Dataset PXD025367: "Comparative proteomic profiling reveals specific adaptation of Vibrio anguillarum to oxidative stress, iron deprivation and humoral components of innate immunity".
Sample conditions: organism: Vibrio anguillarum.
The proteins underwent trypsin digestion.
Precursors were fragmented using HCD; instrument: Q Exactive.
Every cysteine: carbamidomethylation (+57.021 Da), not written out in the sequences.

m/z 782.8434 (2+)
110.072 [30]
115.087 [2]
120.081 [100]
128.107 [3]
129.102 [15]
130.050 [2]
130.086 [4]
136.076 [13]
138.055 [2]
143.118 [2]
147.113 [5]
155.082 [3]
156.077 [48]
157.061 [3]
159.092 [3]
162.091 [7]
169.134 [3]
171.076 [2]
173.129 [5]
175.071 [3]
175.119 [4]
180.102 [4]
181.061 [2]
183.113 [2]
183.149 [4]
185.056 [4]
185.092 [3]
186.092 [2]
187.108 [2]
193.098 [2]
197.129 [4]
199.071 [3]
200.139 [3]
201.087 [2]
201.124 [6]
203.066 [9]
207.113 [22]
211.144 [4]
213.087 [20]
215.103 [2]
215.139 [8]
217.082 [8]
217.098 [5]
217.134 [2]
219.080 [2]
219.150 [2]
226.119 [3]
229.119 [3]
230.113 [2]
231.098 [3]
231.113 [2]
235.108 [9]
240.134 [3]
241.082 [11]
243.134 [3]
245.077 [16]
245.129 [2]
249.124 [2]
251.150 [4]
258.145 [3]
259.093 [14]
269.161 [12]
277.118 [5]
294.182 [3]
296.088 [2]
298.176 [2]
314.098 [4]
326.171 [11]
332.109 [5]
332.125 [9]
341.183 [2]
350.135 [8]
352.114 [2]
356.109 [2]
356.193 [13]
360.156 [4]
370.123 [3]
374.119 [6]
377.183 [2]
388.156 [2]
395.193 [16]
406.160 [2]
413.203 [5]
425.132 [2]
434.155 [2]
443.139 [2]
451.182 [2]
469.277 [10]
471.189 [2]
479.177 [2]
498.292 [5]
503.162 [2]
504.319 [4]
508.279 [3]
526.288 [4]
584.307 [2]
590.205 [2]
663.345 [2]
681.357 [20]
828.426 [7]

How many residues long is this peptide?
It contains 13 residues.

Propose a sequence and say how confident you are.
FSDEEEFPDLSLH
Confidence: firm

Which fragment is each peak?
156.077 -> y1; 269.161 -> y2; 356.193 -> y3; 469.277 -> y4; 584.307 -> y5; 681.357 -> y6; 341.183 -> y6^2+; 828.426 -> y7; 235.108 -> b2; 350.135 -> b3; 479.177 -> b4; 251.150 -> y2-H2O; 663.345 -> y6-H2O; 217.098 -> b2-H2O; 332.125 -> b3-H2O; 590.205 -> b5-H2O; 207.113 -> a2; 451.182 -> a4; 173.129 -> LS-CO internal; 175.071 -> SD-CO internal; 183.113 -> LS-H2O internal; 185.056 -> SD-H2O internal; 185.092 -> PD-CO internal; 201.124 -> LS internal; 203.066 -> SD internal; 213.087 -> PD internal; 217.082 -> DE-CO internal; 217.134 -> FP-CO internal; 229.119 -> DL internal; 231.098 -> EE-CO internal; 241.082 -> EE-H2O internal; 245.077 -> DE internal; 245.129 -> FP internal; 249.124 -> EF-CO internal; 259.093 -> EE internal; 277.118 -> EF internal; 314.098 -> SDE-H2O internal; 326.171 -> PDL internal; 332.109 -> SDE internal; 356.109 -> DEE-H2O internal; 360.156 -> FPD internal; 374.119 -> DEE internal; 406.160 -> EEF internal; 413.203 -> PDLS internal; 503.162 -> DEEE internal; 526.288 -> PDLSL internal; 110.072 -> imm(H); 120.081 -> imm(F)

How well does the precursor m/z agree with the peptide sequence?
The m/z should be 782.8437 in theory, so the error is -0.4 ppm.

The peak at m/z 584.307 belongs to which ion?
It is y5 at m/z 584.307: the last 5 residues (DLSLH), charge 1+.

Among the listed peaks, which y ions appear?
y1, y2, y3, y4, y5, y6 and y7.